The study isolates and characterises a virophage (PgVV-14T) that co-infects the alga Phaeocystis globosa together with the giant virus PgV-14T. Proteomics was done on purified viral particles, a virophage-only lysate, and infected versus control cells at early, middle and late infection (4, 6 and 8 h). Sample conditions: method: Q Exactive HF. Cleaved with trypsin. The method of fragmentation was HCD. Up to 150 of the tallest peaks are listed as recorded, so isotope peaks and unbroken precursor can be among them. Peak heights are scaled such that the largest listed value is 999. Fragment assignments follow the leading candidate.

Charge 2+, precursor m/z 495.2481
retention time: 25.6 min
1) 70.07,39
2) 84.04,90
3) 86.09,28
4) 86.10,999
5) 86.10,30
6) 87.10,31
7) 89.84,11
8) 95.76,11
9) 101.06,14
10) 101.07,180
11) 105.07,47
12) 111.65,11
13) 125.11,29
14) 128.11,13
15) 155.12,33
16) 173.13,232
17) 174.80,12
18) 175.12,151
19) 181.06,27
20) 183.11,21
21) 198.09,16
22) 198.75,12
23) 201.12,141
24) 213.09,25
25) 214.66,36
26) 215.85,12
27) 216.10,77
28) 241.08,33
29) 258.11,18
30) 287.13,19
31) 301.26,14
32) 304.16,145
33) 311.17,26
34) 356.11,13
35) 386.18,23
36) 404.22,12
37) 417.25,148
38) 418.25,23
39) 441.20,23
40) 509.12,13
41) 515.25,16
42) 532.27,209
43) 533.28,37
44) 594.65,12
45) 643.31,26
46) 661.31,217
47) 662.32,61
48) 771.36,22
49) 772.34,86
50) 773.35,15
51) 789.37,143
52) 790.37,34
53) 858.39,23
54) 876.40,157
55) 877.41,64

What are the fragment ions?
175.12 [y1 +R], 304.16 [y2 +E], 417.25 [y3 +I], 532.27 [y4 +D], 661.31 [y5 +E], 789.37 [y6 +Q], 876.40 [y7 +S], 201.12 [b2 +LS], 287.13 [y2-NH3], 515.25 [y4-NH3], 643.31 [y5-H2O], 771.36 [y6-H2O], 772.34 [y6-NH3], 386.18 [y6-H2O++], 858.39 [y7-H2O], 183.11 [b2-H2O], 311.17 [b3-H2O], 441.20 [b4-NH3], 173.13 [a2], 198.09 [int. SQ-H2O], 216.10 [int. SQ], 258.11 [int. QE], 84.04 [E-H2O immonium], 86.10 [L/I immonium], 101.07 [Q immonium], 87.10 [L/I immonium isotope], 418.25 [y3 isotope], 533.28 [y4 isotope], 662.32 [y5 isotope], 773.35 [y6-NH3 isotope], 790.37 [y6 isotope], 877.41 [y7 isotope]

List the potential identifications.
LSQEDIER
ID confidence: almost certain

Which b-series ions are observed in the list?
b2.

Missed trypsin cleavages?
None present.